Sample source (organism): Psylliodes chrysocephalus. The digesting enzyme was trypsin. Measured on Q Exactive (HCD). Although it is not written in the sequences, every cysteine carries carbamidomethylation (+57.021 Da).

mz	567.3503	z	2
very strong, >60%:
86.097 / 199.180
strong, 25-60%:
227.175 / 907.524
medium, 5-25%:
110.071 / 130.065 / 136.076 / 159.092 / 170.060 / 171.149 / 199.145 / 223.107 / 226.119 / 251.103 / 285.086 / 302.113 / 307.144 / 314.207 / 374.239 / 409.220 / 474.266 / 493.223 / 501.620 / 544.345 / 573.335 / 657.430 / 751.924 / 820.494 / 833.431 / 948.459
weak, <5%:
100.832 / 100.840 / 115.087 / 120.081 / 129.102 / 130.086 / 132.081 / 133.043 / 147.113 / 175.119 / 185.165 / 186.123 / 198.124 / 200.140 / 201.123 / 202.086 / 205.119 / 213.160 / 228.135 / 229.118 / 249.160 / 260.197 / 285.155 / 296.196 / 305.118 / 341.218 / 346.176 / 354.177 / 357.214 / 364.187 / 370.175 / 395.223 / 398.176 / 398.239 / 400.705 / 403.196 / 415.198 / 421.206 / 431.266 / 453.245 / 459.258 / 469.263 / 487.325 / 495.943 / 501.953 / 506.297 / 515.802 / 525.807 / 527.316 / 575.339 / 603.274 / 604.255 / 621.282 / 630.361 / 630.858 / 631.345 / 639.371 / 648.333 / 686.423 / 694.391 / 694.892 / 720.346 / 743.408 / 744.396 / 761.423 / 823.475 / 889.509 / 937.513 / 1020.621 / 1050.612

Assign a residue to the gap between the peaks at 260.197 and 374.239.
Gap: 114.042 | Match: asparagine (N) | Residue mass: 114.043

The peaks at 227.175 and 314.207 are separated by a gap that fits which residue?
The observed gap, 87.032, agrees with the residue mass of serine (S), 87.032.

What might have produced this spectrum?
LISYIGLNLK - confident, 99%

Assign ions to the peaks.
- 86.10: imm. L/I
- 129.10: y1-H2O
- 130.09: y1-NH3
- 136.08: imm. Y
- 147.11: y1
- 199.18: a2
- 200.14: int LN-CO
- 201.12: int IS
- 223.11: int SY-CO
- 227.18: b2
- 228.14: int LN
- 251.10: int SY
- 260.20: y2
- 285.16: int GLN
- 296.20: b3-H2O
- 314.21: b3
- 341.22: int LNL
- 346.18: int ISY-H2O
- 357.21: y3-NH3
- 364.19: int ISY
- 374.24: y3
- 398.24: int IGLN
- 421.21: int SYIG
- 459.26: b4-H2O
- 487.33: y4
- 527.32: y5-NH3
- 544.35: y5
- 657.43: y6
- 820.49: y7
- 889.51: y8-H2O
- 907.52: y8
Likely co-fragmented peptide: VVPQQVLNHLVGLER, charge 3, m/z 567.67; its peaks: y1 175.12, b2 199.15, y4 474.27, y5 573.34, y6 686.42, y7 823.48, y9 1050.61